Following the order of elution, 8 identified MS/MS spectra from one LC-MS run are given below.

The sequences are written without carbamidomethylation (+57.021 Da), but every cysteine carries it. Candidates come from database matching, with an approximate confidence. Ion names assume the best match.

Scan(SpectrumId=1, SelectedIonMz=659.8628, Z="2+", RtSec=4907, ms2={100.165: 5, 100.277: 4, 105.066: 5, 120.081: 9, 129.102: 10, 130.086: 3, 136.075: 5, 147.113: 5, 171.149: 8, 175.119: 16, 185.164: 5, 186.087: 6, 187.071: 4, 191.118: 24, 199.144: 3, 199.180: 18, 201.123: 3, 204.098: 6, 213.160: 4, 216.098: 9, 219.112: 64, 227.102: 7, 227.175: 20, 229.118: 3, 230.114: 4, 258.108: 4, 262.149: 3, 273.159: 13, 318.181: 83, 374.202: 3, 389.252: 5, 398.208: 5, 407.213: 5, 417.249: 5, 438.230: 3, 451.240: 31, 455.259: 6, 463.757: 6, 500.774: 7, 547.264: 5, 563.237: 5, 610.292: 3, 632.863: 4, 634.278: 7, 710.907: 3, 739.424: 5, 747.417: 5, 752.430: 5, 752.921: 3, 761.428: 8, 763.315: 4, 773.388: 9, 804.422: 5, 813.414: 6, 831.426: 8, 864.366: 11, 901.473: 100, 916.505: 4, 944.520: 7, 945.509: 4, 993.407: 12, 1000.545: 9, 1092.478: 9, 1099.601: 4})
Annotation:
y1+ +R	175.119
y6++	374.202
y7+ +G	804.422
y8+ +P	901.473
y8++	451.240
y9+ +V	1000.545
y9++	500.774
y10+ +V	1099.601
b2+ +AF	219.112
b3+ +V	318.181
b4+ +V	417.249
a2+	191.118
a4+	389.252
VV-CO internal	171.149
VV internal	199.144
EV-CO internal	201.123
EV internal	229.118
immonium F	120.081
Call: AFVVPGSEEVKR isolated at M+1 (prob. 0.99)
Modified residues: none
Elemental formula: C59H96N16O18
Bonds covered: 6 of 11

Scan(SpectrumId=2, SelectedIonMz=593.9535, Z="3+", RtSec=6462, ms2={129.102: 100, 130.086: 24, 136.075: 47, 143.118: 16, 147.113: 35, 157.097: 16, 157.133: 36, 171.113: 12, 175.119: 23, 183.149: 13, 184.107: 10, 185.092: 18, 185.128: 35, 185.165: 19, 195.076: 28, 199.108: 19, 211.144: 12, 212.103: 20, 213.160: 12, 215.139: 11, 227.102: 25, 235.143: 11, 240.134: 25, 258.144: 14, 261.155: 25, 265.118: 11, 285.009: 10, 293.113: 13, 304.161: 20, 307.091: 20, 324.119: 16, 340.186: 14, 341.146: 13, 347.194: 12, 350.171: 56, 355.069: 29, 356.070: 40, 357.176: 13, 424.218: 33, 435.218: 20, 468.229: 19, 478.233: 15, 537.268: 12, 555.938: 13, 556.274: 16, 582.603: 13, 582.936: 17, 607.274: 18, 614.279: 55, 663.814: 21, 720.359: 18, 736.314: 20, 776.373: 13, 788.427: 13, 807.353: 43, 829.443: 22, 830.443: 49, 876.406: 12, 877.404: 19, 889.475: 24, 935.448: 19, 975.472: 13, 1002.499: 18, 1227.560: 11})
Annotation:
y1+ +K	147.113
y3+ +AE	347.194
y4+ +M	478.233
y5+ +E	607.274
y6+ +E	736.314
y7+ +A	807.353
y8+ +K	935.448
y8++	468.229
y10+ +YE	1227.560
y10++	614.279
y11++ +V	663.814
y12++ +L	720.359
y14+++ +PQ(deam)	555.938
b2+ +NP	212.103
b3+ +Q(deam)	341.146
y1-H2O+	129.102
y1-NH3+	130.086
y2-H2O+	258.144
y13-NH3++	776.373
b2-NH3+	195.076
b3-NH3+	324.119
a2+	184.107
PQ(deam)L internal	340.186
immonium Y	136.075
y14+++ 13C	556.274
Call: NPQ(deam)LVYEKAEEMAEK (prob. 0.95)
Modified residues: deamidation on Q3
Elemental formula: C77H122N18O28S
Precursor mass error: -0.6 ppm
Bonds covered: 12 of 14

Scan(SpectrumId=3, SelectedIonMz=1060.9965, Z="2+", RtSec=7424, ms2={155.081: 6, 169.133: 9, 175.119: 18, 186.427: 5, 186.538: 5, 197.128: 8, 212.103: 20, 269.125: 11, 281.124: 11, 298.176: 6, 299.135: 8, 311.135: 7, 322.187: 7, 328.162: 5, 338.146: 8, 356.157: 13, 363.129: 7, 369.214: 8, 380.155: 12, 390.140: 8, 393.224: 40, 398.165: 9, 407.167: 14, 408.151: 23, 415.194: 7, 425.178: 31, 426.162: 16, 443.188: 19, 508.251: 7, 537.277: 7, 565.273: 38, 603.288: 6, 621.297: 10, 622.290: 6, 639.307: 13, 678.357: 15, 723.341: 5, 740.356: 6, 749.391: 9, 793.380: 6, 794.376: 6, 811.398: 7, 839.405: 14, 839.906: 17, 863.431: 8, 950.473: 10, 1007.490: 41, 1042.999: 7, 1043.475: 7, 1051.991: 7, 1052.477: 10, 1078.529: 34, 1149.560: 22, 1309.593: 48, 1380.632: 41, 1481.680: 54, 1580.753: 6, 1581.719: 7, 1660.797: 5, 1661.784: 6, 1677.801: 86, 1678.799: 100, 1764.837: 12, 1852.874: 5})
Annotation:
y1+ +R	175.119
y2+ +F	322.187
y3+ +A	393.224
y4+ +D	508.251
y5+ +G	565.273
y6+ +I	678.357
y7+ +A	749.391
y8+ +N	863.431
y9+ +S	950.473
y10+ +G	1007.490
y11+ +A	1078.529
y12+ +A	1149.560
y13+ +C	1309.593
y14+ +A	1380.632
y15+ +T	1481.680
y16+ +V	1580.753
y17+ +P	1677.801
y17++	839.405
y18+ +S	1764.837
b2+ +GP	155.081
b3+ +N	269.125
b4+ +S	356.157
b5+ +S	443.188
b7+ +PV	639.307
b8+ +T	740.356
b9+ +A	811.398
b4-H2O+	338.146
b5-H2O+	425.178
b5-NH3+	426.162
b7-H2O+	621.297
b9-H2O+	793.380
a4+	328.162
a5+	415.194
precursor-NH3++	1051.991
PV-CO internal	169.133
PV internal	197.128
PN internal	212.103
PNS-H2O internal	281.124
PVT internal	298.176
PNS internal	299.135
PVTA internal	369.214
y17++ 13C	839.906
y17+ 13C	1678.799
Call: GPNSSPVTACAAGSNAIGDAFR isolated at M+1 (prob. 0.99)
Modified residues: only the fixed ones
Elemental formula: C87H138N28O32S
Bonds covered: 20 of 21

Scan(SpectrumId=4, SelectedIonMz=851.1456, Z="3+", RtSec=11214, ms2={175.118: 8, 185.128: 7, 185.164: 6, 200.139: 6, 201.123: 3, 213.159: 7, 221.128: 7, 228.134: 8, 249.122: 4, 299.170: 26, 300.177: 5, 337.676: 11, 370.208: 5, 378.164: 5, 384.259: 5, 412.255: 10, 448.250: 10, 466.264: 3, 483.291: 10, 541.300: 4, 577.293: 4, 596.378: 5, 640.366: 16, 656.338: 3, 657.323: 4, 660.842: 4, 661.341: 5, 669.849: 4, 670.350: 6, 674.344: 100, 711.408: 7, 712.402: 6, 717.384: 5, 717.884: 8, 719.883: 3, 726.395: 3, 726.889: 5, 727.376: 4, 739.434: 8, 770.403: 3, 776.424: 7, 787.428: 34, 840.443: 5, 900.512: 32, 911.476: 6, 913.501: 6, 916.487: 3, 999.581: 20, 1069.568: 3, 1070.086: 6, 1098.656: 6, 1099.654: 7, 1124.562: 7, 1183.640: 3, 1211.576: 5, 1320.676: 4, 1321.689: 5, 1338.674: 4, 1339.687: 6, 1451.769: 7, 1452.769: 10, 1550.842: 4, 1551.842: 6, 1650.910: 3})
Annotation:
y1+ +R	175.118
y4+ +SVS	448.250
y5+ +E	577.293
y6+ +P	674.344
y6++	337.676
y7+ +L	787.428
y8+ +I	900.512
y9+ +V	999.581
y10+ +V	1098.656
b2+ +AI	185.128
b3+ +N	299.170
b4+ +I	412.255
b5+ +A	483.291
b6+ +L	596.378
b7+ +D	711.408
b8+ +E	840.443
b9+ +A	911.476
b13+	1338.674
b13++	669.849
b14+ +L	1451.769
b14++	726.395
b15+ +V	1550.842
y6-H2O+	656.338
y6-NH3+	657.323
y7-NH3+	770.403
b5-NH3+	466.264
b13-H2O+	1320.676
b13-H2O++	660.842
b14-H2O++	717.384
a4+	384.259
LV-CO internal	185.164
IN-CO internal	200.139
SL internal	201.123
LV internal	213.159
IN internal	228.134
PKDSL internal	541.300
PKDSLV internal	640.366
b13-H2O++ 13C	661.341
b13++ 13C	670.350
b14-H2O++ 13C	717.884
y10+ 13C	1099.654
b13-H2O+ 13C	1321.689
b13+ 13C	1339.687
b14+ 13C	1452.769
b15+ 13C	1551.842
Call: AINIALDEAPKDSLVVILPESVSR isolated at M+2 (prob. 0.99)
Modified residues: none
Elemental formula: C113H193N29O37
Bonds covered: 17 of 23

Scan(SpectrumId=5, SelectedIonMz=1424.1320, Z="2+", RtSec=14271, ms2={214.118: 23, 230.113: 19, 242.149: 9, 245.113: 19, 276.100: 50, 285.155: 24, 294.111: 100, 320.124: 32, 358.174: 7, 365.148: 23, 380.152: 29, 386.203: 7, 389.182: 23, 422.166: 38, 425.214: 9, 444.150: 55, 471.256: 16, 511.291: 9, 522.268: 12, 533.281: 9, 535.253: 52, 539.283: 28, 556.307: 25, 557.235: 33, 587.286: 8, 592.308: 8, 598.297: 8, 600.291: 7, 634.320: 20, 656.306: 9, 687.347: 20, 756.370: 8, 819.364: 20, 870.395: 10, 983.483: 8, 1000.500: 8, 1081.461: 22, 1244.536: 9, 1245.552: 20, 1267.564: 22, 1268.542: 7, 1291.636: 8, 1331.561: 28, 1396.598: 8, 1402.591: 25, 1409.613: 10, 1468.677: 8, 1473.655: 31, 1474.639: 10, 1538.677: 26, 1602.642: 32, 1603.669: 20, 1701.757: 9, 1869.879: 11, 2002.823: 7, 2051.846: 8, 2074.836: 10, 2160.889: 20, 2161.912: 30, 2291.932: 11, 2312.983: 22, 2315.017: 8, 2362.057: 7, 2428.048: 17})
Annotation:
y2+ +M(ox)Q	294.111
y3+ +A	365.148
y4+ +G	422.166
y5+ +I	535.253
y6+ +V	634.320
y9+ +FD(na)Y	1081.461
y10+ +Y	1244.536
y11+ +S	1331.561
y12+ +A	1402.591
y15+ +VEA	1701.757
y18+ +DDA	2002.823
y20+ +SA	2160.889
y21+ +M	2291.932
b2+ +NV	214.118
b3+ +A	285.155
b4+ +T	386.203
b6+ +GL	556.307
b7+ +M	687.347
b22+	2312.983
y2-CH4SO+	230.113
y2-H2O+	276.100
y4-CH4SO+	358.174
y5-CH4SO+	471.256
y8-CH4SO+	870.395
y11-CH4SO+	1267.564
y14-CH4SO+	1538.677
b5-H2O+	425.214
b6-NH3+	539.283
b8-H2O+	756.370
IGA internal	242.149
GLMS internal	389.182
Call: NVATGLMSADDAVEAASYFDYVIGAM(ox)Q with a sodium ion in place of a proton (+21.982 Da) (unlocalised) (prob. 0.90)

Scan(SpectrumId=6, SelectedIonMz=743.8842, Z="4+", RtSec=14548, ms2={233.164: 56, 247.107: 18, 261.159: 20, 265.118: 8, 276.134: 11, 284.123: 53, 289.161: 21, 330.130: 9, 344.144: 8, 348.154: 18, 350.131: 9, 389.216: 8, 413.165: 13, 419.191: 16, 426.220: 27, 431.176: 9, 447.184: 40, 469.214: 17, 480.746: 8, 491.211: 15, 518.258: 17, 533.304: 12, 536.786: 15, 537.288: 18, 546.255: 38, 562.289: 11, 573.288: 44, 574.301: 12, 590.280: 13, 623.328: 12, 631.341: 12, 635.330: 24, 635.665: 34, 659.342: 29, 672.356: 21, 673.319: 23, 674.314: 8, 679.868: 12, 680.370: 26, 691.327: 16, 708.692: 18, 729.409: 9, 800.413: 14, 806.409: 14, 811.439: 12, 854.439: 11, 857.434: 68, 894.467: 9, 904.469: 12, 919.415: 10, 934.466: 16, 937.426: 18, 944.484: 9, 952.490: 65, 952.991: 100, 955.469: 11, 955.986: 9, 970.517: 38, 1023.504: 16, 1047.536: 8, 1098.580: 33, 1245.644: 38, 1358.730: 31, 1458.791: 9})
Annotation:
y2+ +NR	289.161
y3+ +H	426.220
y4+ +F	573.288
y5+ +V	672.356
y6+ +Q	800.413
y7+ +G	857.434
y8+ +L	970.517
y9+ +Q	1098.580
y10+ +F	1245.644
y10++	623.328
y11+ +L	1358.730
y11++	679.868
y12++ +V	729.409
y16++	952.490
y16+++	635.330
b2+ +FI	261.159
b4+ +DN(deam)	491.211
b5+ +V	590.280
b6+ +T	691.327
b6-H2O+	673.319
b8-H2O+	937.426
a2+	233.164
a5+	562.289
TY-H2O internal	247.107
TY internal	265.118
FQ internal	276.134
PGE internal	284.123
DN(deam)V internal	330.130
IDN(deam) internal	344.144
GEY internal	350.131
LFQ internal	389.216
DN(deam)VT internal	431.176
PGEY internal	447.184
PGEYV internal	546.255
PGEYVL internal	659.342
y16+++ 13C	635.665
y11++ 13C	680.370
y16++ 13C	952.991
Call: FIDN(deam)VTYTLPGEYVLFQLGQVFHNR isolated at M+1 (prob. 0.90)
Modified residues: deamidation on N4
Elemental formula: C140H203N33O39
Bonds covered: 16 of 24

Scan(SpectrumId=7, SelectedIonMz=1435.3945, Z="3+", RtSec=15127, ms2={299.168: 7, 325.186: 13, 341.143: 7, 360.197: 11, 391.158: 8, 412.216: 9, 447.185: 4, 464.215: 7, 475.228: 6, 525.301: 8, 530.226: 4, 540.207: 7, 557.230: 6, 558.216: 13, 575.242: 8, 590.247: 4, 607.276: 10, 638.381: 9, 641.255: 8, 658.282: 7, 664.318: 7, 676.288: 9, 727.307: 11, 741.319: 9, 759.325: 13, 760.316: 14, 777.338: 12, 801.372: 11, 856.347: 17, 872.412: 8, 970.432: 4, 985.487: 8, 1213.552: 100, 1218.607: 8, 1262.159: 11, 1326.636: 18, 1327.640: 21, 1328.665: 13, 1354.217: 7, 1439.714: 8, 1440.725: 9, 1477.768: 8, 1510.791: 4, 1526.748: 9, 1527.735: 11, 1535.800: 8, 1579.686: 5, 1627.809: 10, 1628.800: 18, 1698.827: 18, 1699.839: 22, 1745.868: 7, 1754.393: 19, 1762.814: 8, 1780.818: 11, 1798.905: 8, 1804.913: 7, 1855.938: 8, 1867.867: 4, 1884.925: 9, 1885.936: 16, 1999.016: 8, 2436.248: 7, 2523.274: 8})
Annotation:
y3+ +ANR	360.197
y5+ +DD	590.247
y6+ +H	727.307
y7+ +E	856.347
y10+ +PFL	1213.552
y10++	607.276
y11+ +I	1326.636
y12+ +L	1439.714
y13+ +S	1526.748
y14+ +T	1627.809
y15+ +A	1698.827
y17+ +SV	1884.925
y27++	1477.768
y34++	1855.938
b3+ +QDF	391.158
y32-H2O++	1745.868
b5-H2O+	575.242
b6-H2O+	676.288
b7-H2O+	777.338
PVQ internal	325.186
PDQ internal	341.143
SPVQ internal	412.216
PVQIIS internal	638.381
y11+ 13C	1327.640
y12+ 13C	1440.725
y14+ 13C	1628.800
y15+ 13C	1699.839
y17+ 13C	1885.936
Call: QDFTTTTPDQVDYVAVSPVQIISVATSLIPFLEHDDANR isolated at M+1 (prob. 0.85)
Modified residues: none
Elemental formula: C191H296N48O65
Bonds covered: 14 of 38

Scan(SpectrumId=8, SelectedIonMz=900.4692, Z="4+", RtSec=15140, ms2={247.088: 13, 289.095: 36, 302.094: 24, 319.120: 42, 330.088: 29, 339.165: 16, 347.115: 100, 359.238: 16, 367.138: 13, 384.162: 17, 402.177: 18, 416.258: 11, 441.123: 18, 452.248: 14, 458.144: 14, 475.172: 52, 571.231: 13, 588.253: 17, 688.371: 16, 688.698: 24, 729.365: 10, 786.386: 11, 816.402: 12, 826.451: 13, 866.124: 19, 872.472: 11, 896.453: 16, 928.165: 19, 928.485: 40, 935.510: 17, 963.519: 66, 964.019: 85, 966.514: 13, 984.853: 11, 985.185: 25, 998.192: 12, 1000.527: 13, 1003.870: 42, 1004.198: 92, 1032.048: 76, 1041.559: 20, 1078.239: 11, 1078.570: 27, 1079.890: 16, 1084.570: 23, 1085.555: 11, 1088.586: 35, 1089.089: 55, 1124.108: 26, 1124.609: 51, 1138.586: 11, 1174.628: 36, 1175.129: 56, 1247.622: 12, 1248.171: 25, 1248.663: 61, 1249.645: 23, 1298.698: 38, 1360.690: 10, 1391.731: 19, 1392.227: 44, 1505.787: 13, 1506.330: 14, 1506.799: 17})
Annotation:
y3+ +IAR	359.238
y17++	963.519
y18++ +H	1032.048
y18+++	688.371
y19++ +L	1088.586
y20++ +A	1124.108
y21++ +T	1174.628
y22++ +F	1248.171
y23++ +T	1298.698
y23+++	866.124
y24++ +W	1391.731
y24+++	928.165
y26+++ +GL	984.853
y27+++ +G	1003.870
y28+++ +L	1041.559
b2+ +WC	347.115
b3+ +Q	475.172
b4+ +L	588.253
b3-NH3+	458.144
b4-NH3+	571.231
a2+	319.120
CQL internal	402.177
y17++ 13C	964.019
y26+++ 13C	985.185
y27+++ 13C	1004.198
y19++ 13C	1089.089
y20++ 13C	1124.609
y21++ 13C	1175.129
y22++ 13C	1248.663
y24++ 13C	1392.227
Call: WCQLGGLWTFTALHGAFGLIGFMLRQFEIAR isolated at M+2 (prob. 0.90)
Modified residues: only the fixed ones
Elemental formula: C170H250N44O39S2
Bonds covered: 13 of 30

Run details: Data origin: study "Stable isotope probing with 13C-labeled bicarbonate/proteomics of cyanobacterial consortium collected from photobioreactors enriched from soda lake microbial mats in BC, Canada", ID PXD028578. Cell pellets lysed in SDT buffer with bead beating and heating; FASP tryptic digestion; nanoLC on 50 cm PepMap C18 column, 260 min gradient, Q Exactive Plus Orbitrap; 13C/12C of peptides by Calis-p. Cleavage enzyme: trypsin. The fragmentation method was HCD.